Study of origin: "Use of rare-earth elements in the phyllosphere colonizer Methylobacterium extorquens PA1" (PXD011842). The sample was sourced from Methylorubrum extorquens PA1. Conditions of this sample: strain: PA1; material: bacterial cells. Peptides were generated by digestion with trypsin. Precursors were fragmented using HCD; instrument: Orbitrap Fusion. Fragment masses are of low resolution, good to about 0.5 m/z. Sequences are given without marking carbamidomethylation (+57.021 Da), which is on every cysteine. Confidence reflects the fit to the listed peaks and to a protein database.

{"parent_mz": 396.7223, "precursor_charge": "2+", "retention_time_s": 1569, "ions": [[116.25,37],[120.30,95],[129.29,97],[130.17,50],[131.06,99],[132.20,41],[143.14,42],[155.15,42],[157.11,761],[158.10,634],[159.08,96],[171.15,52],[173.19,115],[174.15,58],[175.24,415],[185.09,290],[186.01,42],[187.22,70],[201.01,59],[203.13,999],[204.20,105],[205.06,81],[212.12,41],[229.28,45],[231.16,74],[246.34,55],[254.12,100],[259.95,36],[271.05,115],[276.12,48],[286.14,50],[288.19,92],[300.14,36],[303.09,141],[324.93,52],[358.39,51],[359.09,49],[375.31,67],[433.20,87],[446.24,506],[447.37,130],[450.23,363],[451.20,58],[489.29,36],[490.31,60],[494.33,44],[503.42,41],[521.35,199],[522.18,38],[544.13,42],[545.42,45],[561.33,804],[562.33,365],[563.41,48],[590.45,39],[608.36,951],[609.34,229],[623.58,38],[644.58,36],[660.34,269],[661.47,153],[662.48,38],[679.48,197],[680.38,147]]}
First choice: LASAFGAR - 99%
Formula: C35H57N11O10 | Theoretical neutral mass: 791.4290 Da | Intensity explained: 40% | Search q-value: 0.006 | Source protein: Acetolactate synthase small subunit (ilvN, A0A1S1P219) | Residues: 123-130
Peaks accounted for: 120.30 (Imm-F) | 157.11 (a2 or y1-H2O) | 175.24 (y1) | 185.09 (b2) | 246.34 (y2) | 254.12 (b3-H2O) | 286.14 (y3-NH3) | 303.09 (y3) | 433.20 (y4-NH3) | 450.23 (y4) | 451.20 (y4 isotope) | 490.31 (b5) | 521.35 (y5) | 522.18 (y5 isotope) | 608.36 (y6) | 609.34 (y6 isotope) | 679.48 (y7)